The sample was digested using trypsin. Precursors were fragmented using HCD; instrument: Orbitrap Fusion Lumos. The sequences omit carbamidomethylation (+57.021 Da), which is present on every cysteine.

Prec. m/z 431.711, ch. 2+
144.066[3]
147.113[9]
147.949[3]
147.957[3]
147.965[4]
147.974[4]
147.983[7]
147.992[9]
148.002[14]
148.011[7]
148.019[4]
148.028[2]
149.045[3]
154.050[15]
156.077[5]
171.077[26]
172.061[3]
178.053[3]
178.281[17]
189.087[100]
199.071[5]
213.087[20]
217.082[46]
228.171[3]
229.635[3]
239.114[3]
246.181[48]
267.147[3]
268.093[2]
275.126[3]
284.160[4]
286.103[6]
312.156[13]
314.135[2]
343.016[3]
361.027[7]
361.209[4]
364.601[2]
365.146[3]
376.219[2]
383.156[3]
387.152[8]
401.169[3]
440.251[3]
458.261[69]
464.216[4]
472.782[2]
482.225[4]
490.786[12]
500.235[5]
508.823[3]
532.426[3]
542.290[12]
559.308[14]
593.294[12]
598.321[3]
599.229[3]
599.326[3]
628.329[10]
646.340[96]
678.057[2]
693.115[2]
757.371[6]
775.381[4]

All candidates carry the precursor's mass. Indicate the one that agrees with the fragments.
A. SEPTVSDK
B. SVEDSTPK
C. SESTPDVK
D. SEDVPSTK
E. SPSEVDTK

Candidate C, SESTPDVK. Matched b and y ions: 5 for A, 2 for B, 9 for C, 4 for D and 4 for E.

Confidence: almost certain, 99%
What each peak is: 147.113 -> y1, 246.181 -> y2, 361.209 -> y3, 458.261 -> y4, 229.635 -> y4++, 559.308 -> y5, 646.340 -> y6, 775.381 -> y7, 217.082 -> b2, 228.171 -> y2-H2O, 440.251 -> y4-H2O, 628.329 -> y6-H2O, 757.371 -> y7-H2O, 199.071 -> b2-H2O, 286.103 -> b3-H2O, 387.152 -> b4-H2O, 599.229 -> b6-H2O, 189.087 -> a2, 213.087 -> internal-PD, 312.156 -> internal-PDV, 314.135 -> internal-TPD, 401.169 -> internal-STPD